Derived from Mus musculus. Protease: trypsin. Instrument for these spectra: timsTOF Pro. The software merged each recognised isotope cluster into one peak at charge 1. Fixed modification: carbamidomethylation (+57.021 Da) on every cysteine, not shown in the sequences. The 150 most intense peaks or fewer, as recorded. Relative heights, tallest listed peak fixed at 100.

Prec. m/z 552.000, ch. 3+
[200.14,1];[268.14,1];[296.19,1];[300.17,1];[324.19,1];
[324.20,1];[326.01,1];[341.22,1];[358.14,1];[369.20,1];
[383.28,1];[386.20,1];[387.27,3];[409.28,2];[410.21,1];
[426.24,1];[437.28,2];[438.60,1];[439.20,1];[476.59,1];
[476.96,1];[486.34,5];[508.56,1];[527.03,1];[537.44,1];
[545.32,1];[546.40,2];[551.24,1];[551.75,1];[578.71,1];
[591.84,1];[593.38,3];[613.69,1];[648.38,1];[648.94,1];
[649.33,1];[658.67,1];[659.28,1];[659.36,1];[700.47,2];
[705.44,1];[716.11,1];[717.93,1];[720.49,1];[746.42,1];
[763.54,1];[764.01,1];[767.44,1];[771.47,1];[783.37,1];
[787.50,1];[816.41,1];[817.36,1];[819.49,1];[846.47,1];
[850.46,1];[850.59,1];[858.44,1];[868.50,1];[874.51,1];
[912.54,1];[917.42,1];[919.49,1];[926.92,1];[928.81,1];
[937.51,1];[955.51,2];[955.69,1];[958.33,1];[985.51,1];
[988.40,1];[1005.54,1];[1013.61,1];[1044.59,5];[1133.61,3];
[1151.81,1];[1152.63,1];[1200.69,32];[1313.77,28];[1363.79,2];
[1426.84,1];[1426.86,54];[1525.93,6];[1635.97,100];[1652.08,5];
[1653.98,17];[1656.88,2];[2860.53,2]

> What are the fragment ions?
387.27 → y3
486.34 → y4
700.47 → y5
787.50 → y6
1044.59 → y8
1200.69 → y9
1313.77 → y10
438.60 → y10 3+
1426.86 → y11
1525.93 → y12
591.84 → y9-H2O 2+
648.38 → y10-H2O 2+
437.28 → b4-NH3
593.38 → b5-NH3
850.46 → b7-NH3
1363.79 → b11-NH3
200.14 → a2
1653.98 → precursor
383.28 → int LIR

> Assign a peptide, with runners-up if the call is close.
QVLIRPCSK[hydroxyisobutyryl]VIVR [0.90]